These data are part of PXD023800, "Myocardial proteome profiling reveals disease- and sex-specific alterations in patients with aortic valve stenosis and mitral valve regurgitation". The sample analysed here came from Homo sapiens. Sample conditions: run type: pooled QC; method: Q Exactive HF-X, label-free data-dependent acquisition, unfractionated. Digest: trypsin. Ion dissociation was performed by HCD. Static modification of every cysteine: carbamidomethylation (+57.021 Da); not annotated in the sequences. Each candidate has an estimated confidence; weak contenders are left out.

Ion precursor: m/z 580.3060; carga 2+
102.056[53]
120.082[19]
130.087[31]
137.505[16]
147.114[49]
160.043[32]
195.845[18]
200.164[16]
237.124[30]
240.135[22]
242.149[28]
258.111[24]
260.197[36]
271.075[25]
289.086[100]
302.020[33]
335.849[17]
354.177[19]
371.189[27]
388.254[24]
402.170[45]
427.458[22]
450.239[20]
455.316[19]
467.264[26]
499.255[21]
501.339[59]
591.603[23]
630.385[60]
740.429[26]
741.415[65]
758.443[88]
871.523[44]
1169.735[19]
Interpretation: (+27.99)-MELQEIQLK
Probability: 45%
Close rivals: (+27.99)-MEIQEIQLK 45%
The sequence fits with Ile and with Leu.
Precursor neutral mass: 1158.597 Da
Fragment ions for the first candidate: 289.086: b2, 758.443: y6, 741.415: y6-17, 630.385: y5, 501.339: y4, 102.056: immonium E, 147.114: y1, 402.170: b3, 871.523: y7, 260.197: y2, 160.043: b1, 130.087: y1-17, 242.149: internal-LQ, 740.429: y6-18, 271.075: b2-18, 388.254: y3, 258.111: internal-QE, 499.255: internal-QEIQ